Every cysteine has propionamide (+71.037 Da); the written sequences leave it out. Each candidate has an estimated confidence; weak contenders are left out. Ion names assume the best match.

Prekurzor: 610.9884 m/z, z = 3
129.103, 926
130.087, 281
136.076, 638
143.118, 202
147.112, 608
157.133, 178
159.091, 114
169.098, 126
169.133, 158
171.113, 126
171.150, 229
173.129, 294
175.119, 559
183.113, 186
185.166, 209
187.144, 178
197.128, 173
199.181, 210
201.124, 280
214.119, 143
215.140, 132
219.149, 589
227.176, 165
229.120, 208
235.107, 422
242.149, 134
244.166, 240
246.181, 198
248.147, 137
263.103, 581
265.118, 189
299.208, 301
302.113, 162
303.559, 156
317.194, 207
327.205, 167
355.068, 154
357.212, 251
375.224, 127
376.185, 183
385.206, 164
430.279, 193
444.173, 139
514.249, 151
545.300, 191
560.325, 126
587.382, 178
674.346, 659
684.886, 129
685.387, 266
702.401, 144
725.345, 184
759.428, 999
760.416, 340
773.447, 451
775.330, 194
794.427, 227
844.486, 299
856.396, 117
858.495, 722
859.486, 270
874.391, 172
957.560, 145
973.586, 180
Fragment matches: 759.428 y7; 129.103 y1-H2O; 858.495 y8; 147.112 y1; 130.087 y1-NH3; 685.387 y6-NH3; 357.212 y3-H2O; 246.181 y2; 775.330 b7; 587.382 y5; 874.391 b8; 385.206 int(VGDL); 957.560 y9; 702.401 y6; 444.173 int(NAEE); 375.224 y3; 856.396 b8-H2O
Peptide candidates: {"MSINAEEVVVGDLVEVK": "secure, 99%"}
Modified residues: none | Monoisotopic mass: 1829.9445 Da | Precursor error: -0.6 ppm | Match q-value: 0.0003 | Taxon: Bos taurus | Stretches of unproven order: M1-E7, L13-V14

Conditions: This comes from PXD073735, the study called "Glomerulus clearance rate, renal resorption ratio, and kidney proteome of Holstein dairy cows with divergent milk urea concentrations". Sample origin: Bos taurus. Sample details: strain: German Holstein; material: kidney cortex and medulla; medium: total mixed ration, 15% crude protein. Enzyme used for proteolysis: trypsin. Acquisition instrument: Q Exactive HF.